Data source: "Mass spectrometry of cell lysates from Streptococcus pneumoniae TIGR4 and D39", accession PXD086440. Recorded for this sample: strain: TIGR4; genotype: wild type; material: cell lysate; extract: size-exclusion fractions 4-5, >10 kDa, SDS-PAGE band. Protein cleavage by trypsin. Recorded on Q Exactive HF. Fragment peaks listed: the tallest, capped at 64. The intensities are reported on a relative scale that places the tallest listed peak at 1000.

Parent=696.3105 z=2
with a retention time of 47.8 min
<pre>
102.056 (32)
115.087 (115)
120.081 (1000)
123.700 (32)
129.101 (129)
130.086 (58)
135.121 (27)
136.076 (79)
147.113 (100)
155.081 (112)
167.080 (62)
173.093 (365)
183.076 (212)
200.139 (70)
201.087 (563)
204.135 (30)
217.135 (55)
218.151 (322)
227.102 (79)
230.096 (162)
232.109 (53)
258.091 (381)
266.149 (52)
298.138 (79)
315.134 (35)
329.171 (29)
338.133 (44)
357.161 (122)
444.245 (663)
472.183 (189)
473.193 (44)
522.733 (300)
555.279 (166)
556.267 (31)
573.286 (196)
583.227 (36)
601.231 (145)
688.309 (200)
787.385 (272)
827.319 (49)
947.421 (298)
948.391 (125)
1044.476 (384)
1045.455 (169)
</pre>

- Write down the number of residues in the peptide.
  Its length is 12 residues.

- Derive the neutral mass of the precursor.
  Taking the proton mass 1.00728 off the m/z and then multiplying by 2 gives 1390.606 Da.

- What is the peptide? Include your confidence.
  EAFPC[Carbamidomethyl]VDEPEAK (confidence 99%)

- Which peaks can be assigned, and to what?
  147.113 y1 +K | 218.151 y2 +A | 444.245 y4 +PE | 573.286 y5 +E | 688.309 y6 +D | 787.385 y7 +V | 947.421 y8 +C[Carbamidomethyl] | 1044.476 y9 +P | 522.733 y9(2+) | 201.087 b2 +EA | 948.391 b8 | 129.101 y1-H2O | 130.086 y1-NH3 | 200.139 y2-H2O | 555.279 y5-H2O | 556.267 y5-NH3 | 183.076 b2-H2O | 102.056 a1 | 173.093 a2 | 227.102 int EP | 230.096 int PC[Carbamidomethyl]-CO | 258.091 int PC[Carbamidomethyl] | 298.138 int PEA | 357.161 int PC[Carbamidomethyl]V | 601.231 int PC[Carbamidomethyl]VDE | 120.081 immonium F